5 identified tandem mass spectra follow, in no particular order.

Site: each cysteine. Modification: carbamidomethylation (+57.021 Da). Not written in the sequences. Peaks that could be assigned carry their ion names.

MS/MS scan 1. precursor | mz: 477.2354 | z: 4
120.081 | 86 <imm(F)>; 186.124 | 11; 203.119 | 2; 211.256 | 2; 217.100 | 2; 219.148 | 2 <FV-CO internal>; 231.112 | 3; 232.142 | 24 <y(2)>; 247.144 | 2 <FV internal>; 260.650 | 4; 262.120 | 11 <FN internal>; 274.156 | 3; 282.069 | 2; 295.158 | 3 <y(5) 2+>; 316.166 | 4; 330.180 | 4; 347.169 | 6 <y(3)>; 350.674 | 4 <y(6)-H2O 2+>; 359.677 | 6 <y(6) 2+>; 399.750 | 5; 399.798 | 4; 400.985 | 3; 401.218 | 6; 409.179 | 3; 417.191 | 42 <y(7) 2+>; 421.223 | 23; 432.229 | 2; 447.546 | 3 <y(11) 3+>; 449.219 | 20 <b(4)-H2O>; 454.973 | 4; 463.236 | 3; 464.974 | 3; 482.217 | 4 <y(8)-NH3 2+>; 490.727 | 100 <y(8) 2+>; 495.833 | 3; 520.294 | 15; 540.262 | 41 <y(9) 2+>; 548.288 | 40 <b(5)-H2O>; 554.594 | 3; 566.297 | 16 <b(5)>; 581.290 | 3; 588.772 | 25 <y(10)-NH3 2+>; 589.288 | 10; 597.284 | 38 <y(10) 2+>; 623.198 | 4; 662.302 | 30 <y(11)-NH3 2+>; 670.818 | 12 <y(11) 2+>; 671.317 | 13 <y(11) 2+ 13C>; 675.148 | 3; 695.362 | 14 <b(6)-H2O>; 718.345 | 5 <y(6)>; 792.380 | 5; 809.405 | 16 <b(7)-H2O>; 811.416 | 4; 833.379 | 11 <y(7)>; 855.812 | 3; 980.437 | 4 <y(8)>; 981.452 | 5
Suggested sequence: FATFVFNVFDENKDGR
Confidence: 0.99
Organism: Homo sapiens
Residues whose order the peaks leave open: F1-V5, N12-K13, G15-R16

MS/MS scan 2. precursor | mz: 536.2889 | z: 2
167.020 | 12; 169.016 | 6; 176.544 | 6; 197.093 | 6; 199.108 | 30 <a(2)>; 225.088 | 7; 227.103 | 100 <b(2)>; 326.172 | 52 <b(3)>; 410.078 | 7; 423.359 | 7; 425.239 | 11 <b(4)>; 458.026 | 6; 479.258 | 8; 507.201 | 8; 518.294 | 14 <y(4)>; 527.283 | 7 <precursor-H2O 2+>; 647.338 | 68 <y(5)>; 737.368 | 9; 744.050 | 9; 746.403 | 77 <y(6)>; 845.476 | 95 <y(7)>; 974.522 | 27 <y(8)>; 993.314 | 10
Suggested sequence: PEVVEELTR
Confidence: 0.99
Organism: Homo sapiens
Residues whose order the peaks leave open: E6-R9

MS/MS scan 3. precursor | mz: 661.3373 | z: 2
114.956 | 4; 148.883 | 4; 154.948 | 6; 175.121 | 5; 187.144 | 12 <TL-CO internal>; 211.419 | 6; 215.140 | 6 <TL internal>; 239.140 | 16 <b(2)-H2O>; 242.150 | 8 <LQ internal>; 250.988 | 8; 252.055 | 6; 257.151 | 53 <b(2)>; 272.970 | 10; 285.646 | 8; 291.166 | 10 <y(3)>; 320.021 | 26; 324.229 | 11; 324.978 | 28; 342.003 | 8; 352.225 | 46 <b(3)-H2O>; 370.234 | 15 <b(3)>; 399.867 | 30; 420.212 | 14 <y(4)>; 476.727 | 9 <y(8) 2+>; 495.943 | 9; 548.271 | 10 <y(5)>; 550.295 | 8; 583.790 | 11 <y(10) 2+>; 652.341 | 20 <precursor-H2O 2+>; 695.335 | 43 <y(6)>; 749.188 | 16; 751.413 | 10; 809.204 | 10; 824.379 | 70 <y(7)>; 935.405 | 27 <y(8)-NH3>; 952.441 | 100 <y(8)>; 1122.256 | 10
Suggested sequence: [Acetyl]-LTLQEFQEGSK
Confidence: 0.99
Organism: Homo sapiens
Residues whose order the peaks leave open: G9-K11

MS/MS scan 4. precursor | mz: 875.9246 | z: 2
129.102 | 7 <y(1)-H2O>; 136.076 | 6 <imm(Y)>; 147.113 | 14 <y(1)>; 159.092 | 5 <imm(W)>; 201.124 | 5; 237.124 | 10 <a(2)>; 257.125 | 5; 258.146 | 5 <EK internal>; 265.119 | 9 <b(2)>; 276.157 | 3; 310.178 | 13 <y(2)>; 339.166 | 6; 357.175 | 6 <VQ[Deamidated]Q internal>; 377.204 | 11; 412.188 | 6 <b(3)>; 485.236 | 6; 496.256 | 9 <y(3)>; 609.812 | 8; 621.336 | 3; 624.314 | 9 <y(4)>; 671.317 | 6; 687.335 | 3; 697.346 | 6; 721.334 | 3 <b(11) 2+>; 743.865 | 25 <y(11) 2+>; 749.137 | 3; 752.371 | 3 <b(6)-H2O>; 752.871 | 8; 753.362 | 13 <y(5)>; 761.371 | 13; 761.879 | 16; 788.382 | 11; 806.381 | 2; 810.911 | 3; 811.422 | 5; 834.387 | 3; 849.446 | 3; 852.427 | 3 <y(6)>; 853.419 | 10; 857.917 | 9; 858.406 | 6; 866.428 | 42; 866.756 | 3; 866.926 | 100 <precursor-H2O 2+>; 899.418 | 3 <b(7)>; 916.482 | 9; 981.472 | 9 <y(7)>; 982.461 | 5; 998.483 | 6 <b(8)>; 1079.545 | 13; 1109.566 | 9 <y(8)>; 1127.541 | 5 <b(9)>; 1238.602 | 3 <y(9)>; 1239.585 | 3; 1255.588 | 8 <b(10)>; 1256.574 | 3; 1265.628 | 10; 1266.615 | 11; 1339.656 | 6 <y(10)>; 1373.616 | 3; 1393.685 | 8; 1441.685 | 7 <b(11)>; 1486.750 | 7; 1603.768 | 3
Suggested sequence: TYFTEKEVQ[Deamidated]QWYK
Confidence: 0.99
Organism: Homo sapiens
Residues whose order the peaks leave open: T1-Y2

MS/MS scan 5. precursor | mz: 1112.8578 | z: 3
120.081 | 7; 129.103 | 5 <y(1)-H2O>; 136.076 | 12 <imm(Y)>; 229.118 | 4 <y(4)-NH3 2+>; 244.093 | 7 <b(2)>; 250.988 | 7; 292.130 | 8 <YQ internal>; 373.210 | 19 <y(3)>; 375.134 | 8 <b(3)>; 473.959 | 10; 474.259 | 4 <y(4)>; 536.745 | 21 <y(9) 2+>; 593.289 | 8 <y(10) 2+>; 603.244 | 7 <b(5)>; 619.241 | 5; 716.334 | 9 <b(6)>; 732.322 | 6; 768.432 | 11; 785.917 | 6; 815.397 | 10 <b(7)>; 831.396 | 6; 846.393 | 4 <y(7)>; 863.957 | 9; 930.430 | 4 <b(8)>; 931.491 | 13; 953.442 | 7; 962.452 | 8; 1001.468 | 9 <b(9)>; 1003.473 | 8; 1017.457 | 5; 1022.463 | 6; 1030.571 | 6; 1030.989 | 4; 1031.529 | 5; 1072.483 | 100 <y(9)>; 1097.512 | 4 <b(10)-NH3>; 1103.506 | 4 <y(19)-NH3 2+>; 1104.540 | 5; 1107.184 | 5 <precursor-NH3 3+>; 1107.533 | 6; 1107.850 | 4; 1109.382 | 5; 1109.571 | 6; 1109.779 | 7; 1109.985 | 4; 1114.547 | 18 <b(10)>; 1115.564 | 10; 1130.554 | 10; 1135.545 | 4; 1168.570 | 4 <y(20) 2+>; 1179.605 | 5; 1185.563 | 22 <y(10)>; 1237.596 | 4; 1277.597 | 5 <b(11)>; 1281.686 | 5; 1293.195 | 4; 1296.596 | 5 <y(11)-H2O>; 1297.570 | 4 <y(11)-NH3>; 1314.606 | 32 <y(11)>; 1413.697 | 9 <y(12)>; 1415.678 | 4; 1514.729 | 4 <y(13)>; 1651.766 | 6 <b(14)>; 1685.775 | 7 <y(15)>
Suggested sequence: NEMLDIVDAIYQM[Oxidation]VGNTVELPEEENTPEK
Confidence: 0.99
Organism: Homo sapiens
Residues whose order the peaks leave open: N1-E2, L4-D5, Q12-V14, G15-N16, P21-E22, E23-N25, P27-K29

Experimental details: Biological source: Homo sapiens. Protease used: trypsin. The fragments were produced by HCD.